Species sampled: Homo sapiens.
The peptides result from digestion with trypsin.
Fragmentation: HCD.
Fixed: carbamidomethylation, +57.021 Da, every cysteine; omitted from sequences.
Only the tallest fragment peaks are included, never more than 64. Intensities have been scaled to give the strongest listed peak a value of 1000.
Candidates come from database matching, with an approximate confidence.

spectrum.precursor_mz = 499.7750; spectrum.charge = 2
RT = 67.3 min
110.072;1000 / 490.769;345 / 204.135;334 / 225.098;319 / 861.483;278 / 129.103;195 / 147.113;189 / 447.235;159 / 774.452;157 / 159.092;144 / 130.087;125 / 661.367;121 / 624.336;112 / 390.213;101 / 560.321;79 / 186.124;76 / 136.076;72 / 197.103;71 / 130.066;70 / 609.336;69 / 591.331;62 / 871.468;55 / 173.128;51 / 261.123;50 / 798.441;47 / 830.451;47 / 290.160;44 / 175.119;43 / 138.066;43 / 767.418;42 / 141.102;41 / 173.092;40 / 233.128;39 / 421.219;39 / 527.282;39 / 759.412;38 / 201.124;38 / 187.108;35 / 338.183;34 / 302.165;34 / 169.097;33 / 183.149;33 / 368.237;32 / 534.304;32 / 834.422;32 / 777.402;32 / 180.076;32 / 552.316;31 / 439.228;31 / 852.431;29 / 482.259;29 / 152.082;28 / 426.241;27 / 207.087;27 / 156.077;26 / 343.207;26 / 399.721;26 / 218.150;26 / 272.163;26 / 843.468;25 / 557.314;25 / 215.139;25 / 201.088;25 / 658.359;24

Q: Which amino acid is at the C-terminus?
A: K, that is, lysine.

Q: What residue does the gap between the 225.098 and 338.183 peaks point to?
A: The interval measures 113.085 and matches leucine or isoleucine (L/I), residue mass 113.084.

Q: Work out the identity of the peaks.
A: 147.113 -> y1, 204.135 -> y2, 390.213 -> y3, 447.235 -> y4, 560.321 -> y5, 661.367 -> y6, 774.452 -> y7, 861.483 -> y8, 225.098 -> b2, 338.183 -> b3, 439.228 -> b4, 552.316 -> b5, 609.336 -> b6, 852.431 -> b8, 129.103 -> y1-H2O, 130.087 -> y1-NH3, 186.124 -> y2-H2O, 187.108 -> y2-NH3, 843.468 -> y8-H2O, 207.087 -> b2-H2O, 421.219 -> b4-H2O, 534.304 -> b5-H2O, 591.331 -> b6-H2O, 777.402 -> b7-H2O, 834.422 -> b8-H2O, 197.103 -> a2, 490.769 -> precursor-H2O 2+, 173.128 -> int SI-CO, 201.124 -> int SI, 215.139 -> int IT, 272.163 -> int TLG, 110.072 -> imm H, 159.092 -> imm W

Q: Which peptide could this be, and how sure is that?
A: HSITLGWGK - 0.99

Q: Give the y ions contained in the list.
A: y1, y2, y3, y4, y5, y6, y7 and y8.

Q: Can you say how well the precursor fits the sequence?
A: Since the calculated m/z is 499.7745, the error works out to +0.9 ppm.